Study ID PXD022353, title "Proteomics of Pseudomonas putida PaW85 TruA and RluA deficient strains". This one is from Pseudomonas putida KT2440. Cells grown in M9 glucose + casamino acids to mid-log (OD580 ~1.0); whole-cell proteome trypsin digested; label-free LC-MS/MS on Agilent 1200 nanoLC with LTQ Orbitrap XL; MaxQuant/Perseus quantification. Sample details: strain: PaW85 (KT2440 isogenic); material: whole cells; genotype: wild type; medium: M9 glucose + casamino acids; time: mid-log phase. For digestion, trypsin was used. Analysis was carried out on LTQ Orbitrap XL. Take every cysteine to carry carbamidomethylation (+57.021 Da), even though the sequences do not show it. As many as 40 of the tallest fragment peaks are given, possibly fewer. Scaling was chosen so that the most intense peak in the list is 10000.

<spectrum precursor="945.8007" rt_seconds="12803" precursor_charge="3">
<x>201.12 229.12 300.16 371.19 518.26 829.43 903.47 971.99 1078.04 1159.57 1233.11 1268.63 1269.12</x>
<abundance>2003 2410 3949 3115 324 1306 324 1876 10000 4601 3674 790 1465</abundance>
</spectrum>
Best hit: DLAAFYPDLGDERLQTAICVFHQR
Confidence: high
Molecular formula: C126H191N35O38S | Calculated mass: 2834.3810 Da | Mass error: -0.3 ppm | Matched intensity: 95% | Cleavages seen: 7 of 23 | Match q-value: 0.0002 | Source protein: Glutamate synthase [NADPH] large chain (gltB, Q88CV4) | Position in protein: 197-220 | Neutral mass: 2834.380 Da | Order not shown by the fragments: D1-L2, P7-D8, L9-D11, E12-R24
Labelled peaks: 1078.04 y18++; 1159.57 y19++; 300.16 b3; 1233.11 y20++; 371.19 b4; 229.12 b2; 201.12 a2; 971.99 y16++; 829.43 y13++; 1268.63 y21++; 518.26 b5